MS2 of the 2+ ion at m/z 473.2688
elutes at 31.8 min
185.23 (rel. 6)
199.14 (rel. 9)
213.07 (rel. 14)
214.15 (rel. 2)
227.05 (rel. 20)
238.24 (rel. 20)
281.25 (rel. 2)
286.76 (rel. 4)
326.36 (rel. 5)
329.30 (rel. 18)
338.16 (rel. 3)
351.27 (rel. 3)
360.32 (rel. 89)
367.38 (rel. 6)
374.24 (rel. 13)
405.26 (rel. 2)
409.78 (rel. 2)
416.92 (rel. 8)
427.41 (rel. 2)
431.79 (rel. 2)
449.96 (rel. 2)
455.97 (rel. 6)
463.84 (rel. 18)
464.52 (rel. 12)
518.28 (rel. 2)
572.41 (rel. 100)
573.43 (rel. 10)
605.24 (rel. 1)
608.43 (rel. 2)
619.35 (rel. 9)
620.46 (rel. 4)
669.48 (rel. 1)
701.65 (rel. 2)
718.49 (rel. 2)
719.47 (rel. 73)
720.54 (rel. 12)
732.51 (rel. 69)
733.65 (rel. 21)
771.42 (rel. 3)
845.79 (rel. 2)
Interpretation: LLFPHYR
Match confidence: 98%
Could also be: nothing close
Modified residues: none; Calculated monoisotopic mass: 944.5232 Da; Precursor mass error: -0.2 ppm; Matched intensity: 62%; Backbone bonds with an ion: 5 of 6; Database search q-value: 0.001; Measured neutral mass: 944.523 Da; Order taken from the database: P4-H5
What each peak is:
199.14 a2
227.05 b2
286.76 y4++
338.16 y2
360.32 y5++
374.24 b3
416.92 y6++
464.52 precursor-H2O++
572.41 y4
573.43 y4 M+1
608.43 b5
719.47 y5
720.54 y5 M+1
771.42 b6

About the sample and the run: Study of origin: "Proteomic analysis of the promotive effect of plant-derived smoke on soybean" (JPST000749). Sample conditions: organism: Glycine max (soybean). Enzymatic digestion was performed using trypsin. The data come from LTQ Orbitrap. Fragments were measured at unit resolution, so match them within 0.5 m/z.